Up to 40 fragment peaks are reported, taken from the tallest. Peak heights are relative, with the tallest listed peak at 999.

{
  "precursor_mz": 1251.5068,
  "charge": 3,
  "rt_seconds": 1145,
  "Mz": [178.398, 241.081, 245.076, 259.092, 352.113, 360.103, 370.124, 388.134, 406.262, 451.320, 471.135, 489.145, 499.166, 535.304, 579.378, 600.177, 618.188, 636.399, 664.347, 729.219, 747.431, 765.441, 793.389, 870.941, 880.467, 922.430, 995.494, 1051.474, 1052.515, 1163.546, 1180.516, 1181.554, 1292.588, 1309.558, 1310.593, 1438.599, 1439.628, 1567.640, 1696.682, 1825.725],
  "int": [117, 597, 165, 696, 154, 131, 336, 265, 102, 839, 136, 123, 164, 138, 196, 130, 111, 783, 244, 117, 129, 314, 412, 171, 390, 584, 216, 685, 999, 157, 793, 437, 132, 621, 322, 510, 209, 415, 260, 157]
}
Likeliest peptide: (+304.21)-TEEEEEEEEEEEEDDEEEEGDDEGQK(+304.21)
Certainty: near certain, 99%
Modifications: a TMTpro tag on the N-terminus and a TMTpro tag on K26
Elemental formula: C136[13C]14H224N30[15N]4O77
Calculated mass: 3751.5009 Da
Intensity explained: 90%
From protein: Apoptotic chromatin condensation inducer in the nucleus (ACIN1, Q9UKV3)
Protein positions: 269-294
Observed mass: 3751.499 Da
Residues the ladder does not order: E13-E17
Fragment assignments:
241.081  internal EE-H2O
245.076  internal ED
259.092  internal EE
360.103  internal EDD
370.124  internal EEE-H2O
388.134  internal EEE
406.262  b1
451.320  y1
489.145  internal EEDD
535.304  b2
579.378  y2
636.399  y3
664.347  b3
747.431  y4-H2O
765.441  y4
793.389  b4
880.467  y5
922.430  b5
995.494  y6
1051.474  b6
1052.515  y7
1163.546  y8-H2O
1180.516  b7
1181.554  y8
1292.588  y9-H2O
1309.558  b8
1310.593  y9
1438.599  b9
1567.640  b10
1696.682  b11
1825.725  b12

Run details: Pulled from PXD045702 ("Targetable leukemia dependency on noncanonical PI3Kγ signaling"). The sample analysed here came from Homo sapiens. Conditions of this sample: extract: phosphopeptide enrichment (Fe-NTA). Digestion: trypsin. Instrument: Orbitrap Fusion Lumos, HCD.